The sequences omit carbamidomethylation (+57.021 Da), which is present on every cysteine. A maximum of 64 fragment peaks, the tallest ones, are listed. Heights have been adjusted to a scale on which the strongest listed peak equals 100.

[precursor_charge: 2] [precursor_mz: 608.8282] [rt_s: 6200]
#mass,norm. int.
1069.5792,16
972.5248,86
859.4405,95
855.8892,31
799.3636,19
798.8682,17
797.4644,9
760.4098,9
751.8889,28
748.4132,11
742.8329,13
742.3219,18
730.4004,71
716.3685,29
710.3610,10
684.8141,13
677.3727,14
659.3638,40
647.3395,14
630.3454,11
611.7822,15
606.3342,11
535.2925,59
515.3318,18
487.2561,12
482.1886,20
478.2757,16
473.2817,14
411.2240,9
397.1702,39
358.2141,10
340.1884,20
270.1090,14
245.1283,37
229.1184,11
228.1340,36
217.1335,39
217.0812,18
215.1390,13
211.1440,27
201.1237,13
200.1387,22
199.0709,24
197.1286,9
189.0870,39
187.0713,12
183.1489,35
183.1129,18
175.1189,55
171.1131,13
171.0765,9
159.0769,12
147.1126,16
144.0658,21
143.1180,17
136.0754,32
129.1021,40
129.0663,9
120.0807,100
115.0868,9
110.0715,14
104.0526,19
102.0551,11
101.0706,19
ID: FPLEAWNAIR (99%)
Chemical formula: C58H85N15O14 | Calculated monoisotopic mass: 1215.6400 Da | Mass error: +1.5 ppm | Intensity explained: 47% | Bond coverage: 7 of 9 | Observed mass: 1215.642 Da | Order not fixed by the main ion series: N7-I9
Identified fragments:
ion	m/z
y1	175.1189
y4	473.2817
y5	659.3638
y6	730.4004
y7	859.4405
y8	972.5248
y9	1069.5792
y9++	535.2925
b2	245.1283
b3	358.2141
b4	487.2561
a2	217.1335
internal PL-CO	183.1489
internal PL	211.1440
internal PLE	340.1884
internal PLEA	411.2240
E immonium	102.0551
F immonium	120.0807

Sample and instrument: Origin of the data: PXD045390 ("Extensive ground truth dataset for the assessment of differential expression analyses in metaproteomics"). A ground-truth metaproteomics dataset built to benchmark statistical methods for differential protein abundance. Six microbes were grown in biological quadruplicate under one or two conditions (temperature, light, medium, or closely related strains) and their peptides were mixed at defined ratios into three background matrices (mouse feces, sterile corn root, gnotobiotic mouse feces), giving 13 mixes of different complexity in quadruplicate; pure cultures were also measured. Proteolytic enzyme: trypsin. These are HCD spectra acquired on Orbitrap Exploris 480.